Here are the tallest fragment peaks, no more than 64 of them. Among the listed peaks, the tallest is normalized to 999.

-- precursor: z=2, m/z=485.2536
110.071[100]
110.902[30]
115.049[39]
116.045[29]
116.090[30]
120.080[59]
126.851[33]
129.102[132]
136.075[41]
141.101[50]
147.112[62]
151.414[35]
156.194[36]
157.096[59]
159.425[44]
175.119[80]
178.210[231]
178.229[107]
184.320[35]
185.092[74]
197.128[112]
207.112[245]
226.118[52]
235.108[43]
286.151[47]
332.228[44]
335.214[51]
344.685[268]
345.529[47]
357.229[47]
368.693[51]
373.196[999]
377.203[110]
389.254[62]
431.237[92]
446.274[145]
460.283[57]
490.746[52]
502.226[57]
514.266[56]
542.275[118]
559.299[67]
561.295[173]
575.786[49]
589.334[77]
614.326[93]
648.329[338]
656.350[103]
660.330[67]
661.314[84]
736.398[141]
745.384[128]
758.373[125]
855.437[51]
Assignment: (pyro)-QLPSDGK(gg)K
Match probability: 0.98
Modified residues: cyclisation to pyroglutamate on the N-terminus and a diglycine remnant of ubiquitin on K7
Monoisotopic mass: 968.4927 Da
Error: -0.1 ppm
Intensity explained: 47%
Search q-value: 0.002
From protein: ATP-binding cassette sub-family C member 4 (ABCC4, O15439)
Observed mass: 968.493 Da
Residues the ladder does not order: Q1-L2
Ion assignments: y6(2+) = 373.196, y5 = 648.329, b2-H2O = 207.112, y4 = 561.295, y3 = 446.274, y1-H2O = 129.102, y6 = 745.384, a2 = 197.128, internal PS = 185.092, y1 = 147.112, y2 = 389.254, internal PS-CO = 157.096, internal SDGK(gg) = 502.226

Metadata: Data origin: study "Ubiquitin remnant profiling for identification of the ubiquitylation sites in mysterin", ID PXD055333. Sample source (organism): Homo sapiens. Conditions of this sample: strain: HEK293T; material: cells; genotype: mysterin RING finger mutant (H4014N) overexpression; extract: K-ε-GG ubiquitin remnant peptide enrichment. Digestion protease: trypsin. Mass spectrometer: Orbitrap Fusion Lumos. Fragmentation method: HCD.